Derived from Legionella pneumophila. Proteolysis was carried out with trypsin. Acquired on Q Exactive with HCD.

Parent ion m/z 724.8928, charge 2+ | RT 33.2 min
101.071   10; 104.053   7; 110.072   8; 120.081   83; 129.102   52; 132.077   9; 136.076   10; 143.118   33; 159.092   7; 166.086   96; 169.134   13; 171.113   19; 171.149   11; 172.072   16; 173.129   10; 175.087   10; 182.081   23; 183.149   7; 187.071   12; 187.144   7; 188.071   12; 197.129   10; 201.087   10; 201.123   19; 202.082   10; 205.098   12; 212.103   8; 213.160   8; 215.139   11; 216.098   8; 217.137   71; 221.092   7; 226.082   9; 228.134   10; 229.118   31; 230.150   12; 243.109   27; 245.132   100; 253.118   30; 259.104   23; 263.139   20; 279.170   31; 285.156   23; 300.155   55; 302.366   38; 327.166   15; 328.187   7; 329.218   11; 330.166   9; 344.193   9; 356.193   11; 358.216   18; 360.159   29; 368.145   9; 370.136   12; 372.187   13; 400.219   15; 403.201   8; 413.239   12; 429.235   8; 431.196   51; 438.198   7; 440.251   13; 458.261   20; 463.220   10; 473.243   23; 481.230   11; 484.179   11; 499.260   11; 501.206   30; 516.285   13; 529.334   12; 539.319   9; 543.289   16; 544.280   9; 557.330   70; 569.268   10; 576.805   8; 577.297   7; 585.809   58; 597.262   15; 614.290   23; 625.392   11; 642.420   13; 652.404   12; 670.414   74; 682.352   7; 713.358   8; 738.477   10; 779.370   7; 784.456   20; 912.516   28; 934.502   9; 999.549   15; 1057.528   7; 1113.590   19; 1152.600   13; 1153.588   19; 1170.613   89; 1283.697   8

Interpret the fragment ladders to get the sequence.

Precursor m/z 724.8928, charge 2+, neutral mass 1447.771 Da.

y ladder (C-terminus first), start = water + proton (19.018):
y1 166.086: +147.068 = F
y2 279.170: +113.084 = L/I
y(n) 779.370: +500.200 = an unassigned stretch
Remainder from the last y ion to MH+: 669.41 = an unassigned stretch

b ladder, starting at 1.007 for a proton, read from the N-terminus:
b2 230.150: +229.143 = possibly K + T (order not shown)
b3 329.218: +99.068 = V
b4 458.261: +129.043 = E
b5 557.330: +99.069 = V
b6 670.414: +113.084 = L/I
b7 784.456: +114.042 = N
b8 912.516: +128.060 = Q
b9 999.549: +87.033 = S
b10 1113.590: +114.041 = N
b11 1170.613: +57.023 = G
b12 1283.697: +113.084 = L/I
What is left from the last b ion to MH+ less water: 147.07 = F

That gives <gap 229.143>VEVLNQSNGLF; these steps do not settle the rest. Read L as L or I.

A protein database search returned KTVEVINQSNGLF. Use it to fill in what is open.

229.143 Da is KT, whose residues add up to 229.143.
Peptide mass: 1447.767 Da (calculated).

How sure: 99%
Marked peaks:
166.086  y1 +F
279.170  y2 +L
779.370  y7
230.150  b2 +KT
329.218  b3 +V
458.261  b4 +E
557.330  b5 +V
670.414  b6 +I
784.456  b7 +N
912.516  b8 +Q
999.549  b9 +S
1113.590  b10 +N
1170.613  b11 +G
585.809  b11^2+
1283.697  b12 +L
440.251  b4-H2O
539.319  b5-H2O
652.404  b6-H2O
1152.600  b11-H2O
1153.588  b11-NH3
576.805  b11-H2O^2+
577.297  b11-NH3^2+
529.334  a5
642.420  a6
259.104  int(SNG)
285.156  int(NGL)
328.187  int(VEV)
330.166  int(TVE)
356.193  int(INQ)
372.187  int(SNGL)
429.235  int(TVEV)
101.071  Imm-Q
120.081  Imm-F